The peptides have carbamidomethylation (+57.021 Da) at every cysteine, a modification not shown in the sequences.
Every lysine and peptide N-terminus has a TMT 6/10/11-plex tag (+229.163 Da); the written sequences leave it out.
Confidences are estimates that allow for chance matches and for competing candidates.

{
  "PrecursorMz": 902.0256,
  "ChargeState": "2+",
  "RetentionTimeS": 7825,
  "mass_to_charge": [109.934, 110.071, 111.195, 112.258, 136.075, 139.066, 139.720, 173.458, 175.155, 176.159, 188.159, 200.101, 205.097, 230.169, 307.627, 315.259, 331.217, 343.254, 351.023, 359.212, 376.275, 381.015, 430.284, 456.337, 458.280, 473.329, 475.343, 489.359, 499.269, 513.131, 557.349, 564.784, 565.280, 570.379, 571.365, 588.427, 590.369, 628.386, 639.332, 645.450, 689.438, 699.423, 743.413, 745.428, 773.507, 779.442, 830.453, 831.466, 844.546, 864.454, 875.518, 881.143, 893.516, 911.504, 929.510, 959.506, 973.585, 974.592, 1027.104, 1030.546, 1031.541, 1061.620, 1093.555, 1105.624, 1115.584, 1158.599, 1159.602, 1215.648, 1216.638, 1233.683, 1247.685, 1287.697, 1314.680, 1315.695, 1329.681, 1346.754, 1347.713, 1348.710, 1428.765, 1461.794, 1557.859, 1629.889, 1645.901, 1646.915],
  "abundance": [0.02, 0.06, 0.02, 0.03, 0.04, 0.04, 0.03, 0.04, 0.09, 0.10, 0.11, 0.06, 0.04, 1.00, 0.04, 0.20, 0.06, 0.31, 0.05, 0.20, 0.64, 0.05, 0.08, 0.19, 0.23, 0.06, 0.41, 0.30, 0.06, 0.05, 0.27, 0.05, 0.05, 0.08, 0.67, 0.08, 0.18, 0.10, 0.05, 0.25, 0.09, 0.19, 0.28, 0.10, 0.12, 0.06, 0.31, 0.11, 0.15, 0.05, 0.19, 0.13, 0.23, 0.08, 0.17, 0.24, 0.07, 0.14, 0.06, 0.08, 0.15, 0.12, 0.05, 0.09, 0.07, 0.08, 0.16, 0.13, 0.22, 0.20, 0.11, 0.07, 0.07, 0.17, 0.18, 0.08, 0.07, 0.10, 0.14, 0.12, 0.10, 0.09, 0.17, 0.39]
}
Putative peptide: LLDQMEAQGVIK
Match confidence: 0.99
Competing matches: nothing close
Theoretical neutral mass: 1802.0378 Da
Explained intensity: 41%
Backbone bonds with an ion: 11 of 11
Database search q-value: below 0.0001
Protein: Phosphoenolpyruvate carboxykinase, cytosolic [GTP] (PCK1, A0ABI7WKA3)
Taxon: Felis catus
Explained peaks: 230.169 (cleaved tag), 571.365 (b3), 376.275 (y1), 343.254 (b1), 489.359 (y2), 645.450 (y4), 959.506 (b6), 893.516 (parent-NH3^2+), 315.259 (a1), 456.337 (b2), 699.423 (b4), 844.546 (y6), 773.507 (y5), 1348.710 (y10 isotope), 1030.546 (b7), 588.427 (y3), 1158.599 (b8), 1347.713 (y10), 973.585 (y7), 1314.680 (b10)

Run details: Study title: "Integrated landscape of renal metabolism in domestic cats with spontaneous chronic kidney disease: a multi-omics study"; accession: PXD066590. The sample under study is from Felis catus. The sample: material: kidney cortex. The digesting enzyme was trypsin. Acquisition was done on Orbitrap Fusion Lumos.